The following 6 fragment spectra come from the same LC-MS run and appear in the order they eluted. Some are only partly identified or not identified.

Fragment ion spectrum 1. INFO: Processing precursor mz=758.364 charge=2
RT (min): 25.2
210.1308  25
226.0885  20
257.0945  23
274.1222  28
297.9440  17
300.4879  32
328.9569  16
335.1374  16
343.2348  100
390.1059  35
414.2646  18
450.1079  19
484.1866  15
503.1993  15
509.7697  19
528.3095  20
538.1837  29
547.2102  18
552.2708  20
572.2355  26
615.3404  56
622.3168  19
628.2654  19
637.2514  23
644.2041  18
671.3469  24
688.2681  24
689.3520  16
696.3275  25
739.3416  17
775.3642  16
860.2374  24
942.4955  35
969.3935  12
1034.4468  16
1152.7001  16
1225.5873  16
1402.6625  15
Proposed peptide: LC[Carbamidomethyl]NDANNVSNAPVK [confident]
Annotated peaks: 343.23 [y3] | 414.26 [y4] | 528.31 [y5] | 615.34 [y6] | 942.50 [y9] | 1402.66 [y13] | 274.12 [b2] | 503.20 [b4] | 688.27 [b6] | 1225.59 [y12-NH3] | 390.11 [internal-C[Carbamidomethyl]ND]

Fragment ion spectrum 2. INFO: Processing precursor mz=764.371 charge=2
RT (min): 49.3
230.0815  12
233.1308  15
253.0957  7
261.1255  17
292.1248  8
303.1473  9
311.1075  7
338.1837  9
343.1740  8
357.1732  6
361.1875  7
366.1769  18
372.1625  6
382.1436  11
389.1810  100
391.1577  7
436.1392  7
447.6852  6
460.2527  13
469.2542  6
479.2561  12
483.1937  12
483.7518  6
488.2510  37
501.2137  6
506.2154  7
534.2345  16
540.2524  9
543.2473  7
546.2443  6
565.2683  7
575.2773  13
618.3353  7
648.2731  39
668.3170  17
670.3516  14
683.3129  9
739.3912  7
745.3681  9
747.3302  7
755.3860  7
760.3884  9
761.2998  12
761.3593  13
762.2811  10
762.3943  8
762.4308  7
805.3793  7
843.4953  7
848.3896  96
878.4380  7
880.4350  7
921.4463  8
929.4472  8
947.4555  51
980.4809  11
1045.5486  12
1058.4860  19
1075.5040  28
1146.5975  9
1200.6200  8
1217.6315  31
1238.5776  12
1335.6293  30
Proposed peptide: YM[Oxidation]ATSDLLNELNK [probable]
Annotated peaks: 843.50 [y7] | 1045.55 [y9] | 1146.60 [y10] | 1217.63 [y11] | 311.11 [b2] | 382.14 [b3] | 483.19 [b4] | 1200.62 [y11-NH3]

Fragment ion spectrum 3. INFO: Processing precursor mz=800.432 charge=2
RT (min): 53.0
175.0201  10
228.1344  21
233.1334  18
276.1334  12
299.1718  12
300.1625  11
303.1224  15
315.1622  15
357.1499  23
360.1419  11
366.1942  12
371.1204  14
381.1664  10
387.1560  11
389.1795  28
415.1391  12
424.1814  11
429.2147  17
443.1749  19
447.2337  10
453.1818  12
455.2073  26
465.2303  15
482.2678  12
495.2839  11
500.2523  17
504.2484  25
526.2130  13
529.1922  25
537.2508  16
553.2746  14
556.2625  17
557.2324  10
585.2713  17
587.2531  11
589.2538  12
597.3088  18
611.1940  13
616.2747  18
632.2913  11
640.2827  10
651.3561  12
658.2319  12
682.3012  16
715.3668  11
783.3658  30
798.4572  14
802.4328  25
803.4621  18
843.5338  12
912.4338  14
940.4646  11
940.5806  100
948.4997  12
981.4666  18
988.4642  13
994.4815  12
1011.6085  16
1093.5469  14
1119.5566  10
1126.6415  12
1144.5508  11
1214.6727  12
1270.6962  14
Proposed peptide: ISEGSDAPAIAALGSLK [probable]
Annotated peaks: 843.53 [y9] | 940.58 [y10] | 1011.61 [y11] | 1126.64 [y12] | 1270.70 [y14] | 589.25 [b6] | 994.48 [b11-H2O]

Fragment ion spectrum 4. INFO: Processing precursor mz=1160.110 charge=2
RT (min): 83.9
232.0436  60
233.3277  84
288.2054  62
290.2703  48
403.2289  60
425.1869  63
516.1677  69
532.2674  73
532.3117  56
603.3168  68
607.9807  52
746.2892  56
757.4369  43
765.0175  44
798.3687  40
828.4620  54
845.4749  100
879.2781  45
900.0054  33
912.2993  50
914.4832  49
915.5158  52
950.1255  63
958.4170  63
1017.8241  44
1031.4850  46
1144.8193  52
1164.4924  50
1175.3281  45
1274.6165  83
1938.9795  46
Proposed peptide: EAVLFTLASLSDQLVEAEDLR [probable]
Annotated peaks: 288.21 [y2] | 403.23 [y3] | 532.27 [y4] | 603.32 [y5] | 1274.62 [y11] | 845.47 [b8] | 914.48 [b9-H2O]

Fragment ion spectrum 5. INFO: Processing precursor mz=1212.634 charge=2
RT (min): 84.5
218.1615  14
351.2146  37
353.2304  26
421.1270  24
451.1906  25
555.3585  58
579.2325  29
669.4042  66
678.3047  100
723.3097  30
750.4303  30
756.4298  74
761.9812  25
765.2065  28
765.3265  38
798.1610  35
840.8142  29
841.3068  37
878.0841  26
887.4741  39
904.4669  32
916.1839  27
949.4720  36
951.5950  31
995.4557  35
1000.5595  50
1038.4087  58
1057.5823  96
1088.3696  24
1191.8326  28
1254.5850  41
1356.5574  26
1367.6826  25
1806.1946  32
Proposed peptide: DQATYVSTQFLIGLMSNPALVR [probable]
Annotated peaks: 555.36 [y5] | 669.40 [y6] | 756.43 [y7] | 887.47 [y8] | 1000.56 [y9] | 1057.58 [y10] | 579.23 [b5] | 678.30 [b6] | 765.33 [b7] | 1254.59 [b11] | 1367.68 [b12]

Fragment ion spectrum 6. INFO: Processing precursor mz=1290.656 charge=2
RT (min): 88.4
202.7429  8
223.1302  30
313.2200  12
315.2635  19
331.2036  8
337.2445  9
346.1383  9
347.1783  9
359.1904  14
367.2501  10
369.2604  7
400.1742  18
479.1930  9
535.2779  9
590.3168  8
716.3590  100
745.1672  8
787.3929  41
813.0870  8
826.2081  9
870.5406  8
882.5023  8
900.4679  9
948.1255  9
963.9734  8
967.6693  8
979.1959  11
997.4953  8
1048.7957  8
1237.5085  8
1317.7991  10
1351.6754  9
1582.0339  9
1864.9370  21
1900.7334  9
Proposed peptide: VTFLELYNEEITDLLAPEDLSR [possible]
Annotated peaks: 716.36 [y6] | 787.39 [y7] | 900.47 [y8] | 590.32 [b5] | 1351.68 [b11] | 1864.94 [b16]

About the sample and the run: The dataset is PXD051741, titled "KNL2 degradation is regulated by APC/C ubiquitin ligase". Organism(s): Arabidopsis thaliana. Sample conditions: extract: IgG bead affinity purification, in-gel tryptic digest. Digestion was done with trypsin. Tandem mass spectra were obtained on maXis.